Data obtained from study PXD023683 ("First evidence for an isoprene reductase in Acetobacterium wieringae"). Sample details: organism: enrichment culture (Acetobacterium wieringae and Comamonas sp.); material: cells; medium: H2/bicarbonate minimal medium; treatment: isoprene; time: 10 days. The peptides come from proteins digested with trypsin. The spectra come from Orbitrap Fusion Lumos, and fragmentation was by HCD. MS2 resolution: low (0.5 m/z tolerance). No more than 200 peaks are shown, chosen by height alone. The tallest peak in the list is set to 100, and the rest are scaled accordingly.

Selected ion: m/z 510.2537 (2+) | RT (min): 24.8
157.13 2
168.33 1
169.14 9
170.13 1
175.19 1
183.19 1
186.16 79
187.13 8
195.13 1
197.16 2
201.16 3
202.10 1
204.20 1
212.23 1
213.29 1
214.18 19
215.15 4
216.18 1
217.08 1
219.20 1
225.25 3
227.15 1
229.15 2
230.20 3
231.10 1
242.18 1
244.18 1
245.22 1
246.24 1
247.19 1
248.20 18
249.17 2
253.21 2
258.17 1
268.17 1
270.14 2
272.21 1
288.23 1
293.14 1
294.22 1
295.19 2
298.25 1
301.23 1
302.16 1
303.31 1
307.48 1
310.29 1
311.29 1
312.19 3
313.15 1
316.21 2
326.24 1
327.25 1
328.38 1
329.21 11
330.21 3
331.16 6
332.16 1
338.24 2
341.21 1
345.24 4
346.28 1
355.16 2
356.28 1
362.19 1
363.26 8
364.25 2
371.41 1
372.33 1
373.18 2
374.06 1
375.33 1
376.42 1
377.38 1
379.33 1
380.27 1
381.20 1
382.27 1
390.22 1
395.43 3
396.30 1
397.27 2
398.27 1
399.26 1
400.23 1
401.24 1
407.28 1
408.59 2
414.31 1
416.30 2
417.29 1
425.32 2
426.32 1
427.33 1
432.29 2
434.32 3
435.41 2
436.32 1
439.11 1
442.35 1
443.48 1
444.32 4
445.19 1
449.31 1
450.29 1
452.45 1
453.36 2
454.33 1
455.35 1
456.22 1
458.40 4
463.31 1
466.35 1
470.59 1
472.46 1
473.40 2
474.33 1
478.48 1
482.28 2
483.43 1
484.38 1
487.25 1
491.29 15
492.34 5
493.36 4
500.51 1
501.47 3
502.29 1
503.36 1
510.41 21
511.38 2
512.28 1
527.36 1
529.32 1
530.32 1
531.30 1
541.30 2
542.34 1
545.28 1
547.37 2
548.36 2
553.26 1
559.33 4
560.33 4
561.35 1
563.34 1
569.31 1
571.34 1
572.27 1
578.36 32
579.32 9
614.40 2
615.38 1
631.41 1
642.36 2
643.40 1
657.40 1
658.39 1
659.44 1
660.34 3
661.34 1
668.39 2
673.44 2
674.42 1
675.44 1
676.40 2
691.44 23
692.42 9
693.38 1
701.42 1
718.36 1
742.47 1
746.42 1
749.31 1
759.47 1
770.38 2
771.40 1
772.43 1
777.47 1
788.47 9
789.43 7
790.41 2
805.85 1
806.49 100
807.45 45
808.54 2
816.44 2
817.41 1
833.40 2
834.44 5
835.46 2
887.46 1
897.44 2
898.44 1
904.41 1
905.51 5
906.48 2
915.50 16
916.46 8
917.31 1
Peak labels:
248.20	y2 +TK
363.26	y3 +D
434.32	y4 +A
491.29	y5 +G
578.36	y6 +S
691.44	y7 +L
806.49	y8 +D
905.51	y9 +V
214.18	b2 +NV
329.21	b3 +D
230.20	y2-H2O
345.24	y3-H2O
560.33	y6-H2O
673.44	y7-H2O
788.47	y8-H2O
197.16	b2-NH3
312.19	b3-NH3
186.16	a2
364.25	y3 iso1
492.34	y5 iso1
561.35	y6-H2O iso1
579.32	y6 iso1
674.42	y7-H2O iso1
692.42	y7 iso1
807.45	y8 iso1
906.48	y9 iso1
Ranking:
1. NVDLSGADTK (99%)
Calculated monoisotopic mass: 1018.4931 Da; Precursor error: -0.3 ppm; Share of listed intensity explained: 58%; Cleavages seen: 8 of 9; Measured neutral mass: 1018.493 Da; Order not shown by the fragments: T9-K10